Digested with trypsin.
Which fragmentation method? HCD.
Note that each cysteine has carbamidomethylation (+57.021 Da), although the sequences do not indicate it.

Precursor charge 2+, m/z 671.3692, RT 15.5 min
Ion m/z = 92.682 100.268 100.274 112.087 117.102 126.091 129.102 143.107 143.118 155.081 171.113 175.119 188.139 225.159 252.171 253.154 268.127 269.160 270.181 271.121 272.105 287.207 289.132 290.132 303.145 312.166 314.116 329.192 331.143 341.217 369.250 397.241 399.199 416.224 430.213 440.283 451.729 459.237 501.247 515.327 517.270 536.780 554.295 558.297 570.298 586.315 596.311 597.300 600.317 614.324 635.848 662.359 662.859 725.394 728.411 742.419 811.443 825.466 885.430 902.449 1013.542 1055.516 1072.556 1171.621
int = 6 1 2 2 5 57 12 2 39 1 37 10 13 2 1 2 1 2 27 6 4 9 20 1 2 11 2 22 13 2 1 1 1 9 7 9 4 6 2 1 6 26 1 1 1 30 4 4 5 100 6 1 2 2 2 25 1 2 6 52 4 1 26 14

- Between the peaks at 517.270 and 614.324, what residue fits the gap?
  A gap of 97.054 fits proline (P), residue mass 97.053.

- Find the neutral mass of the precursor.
  Mass (neutral) 1340.724 Da, computed as (m/z − 1.00728) × 2.

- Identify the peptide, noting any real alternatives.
  AVVK(+42.01)CKPTSPGR - 0.99

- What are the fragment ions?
  614.324: y6+, 126.091: immonium K(ac)-NH3, 902.449: y8+, 143.118: a2+, 171.113: b2+, 586.315: y10++, 270.181: b3+, 536.780: y9++, 1072.556: y9+, 742.419: y7+, 329.192: y3+, 289.132: internal CK, 1171.621: y10+, 331.143: internal K(+42.01)C, 312.166: y3-NH3+, 175.119: y1+, 440.283: b4+, 416.224: y4+, 430.213: internal VK(+42.01)C, 517.270: y5+, 459.237: internal K(+42.01)CK, 635.848: y11++, 885.430: y8-NH3+, 600.317: b5+, 597.300: y6-NH3+, 1013.542: b9+, 596.311: y6-H2O+, 451.729: y8++, 303.145: internal K(+42.01)C-CO, 112.087: immonium R-NH3, 728.411: b6+, 662.859: precursor-NH3++, 725.394: y7-NH3+, 825.466: b7+, 399.199: y4-NH3+, 369.250: internal VVK(+42.01), 662.359: precursor-H2O++, 155.081: internal PG, 252.171: b3-H2O+

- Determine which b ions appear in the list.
  b2, b3, b4, b5, b6, b7 and b9.

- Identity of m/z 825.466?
  The signal at m/z 825.466 corresponds to b7+, namely the first 7 residues (AVVKCKP), charge 1+.

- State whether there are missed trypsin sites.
  Zero missed sites.

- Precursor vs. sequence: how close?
  Expected m/z 671.3690; deviation +0.3 ppm.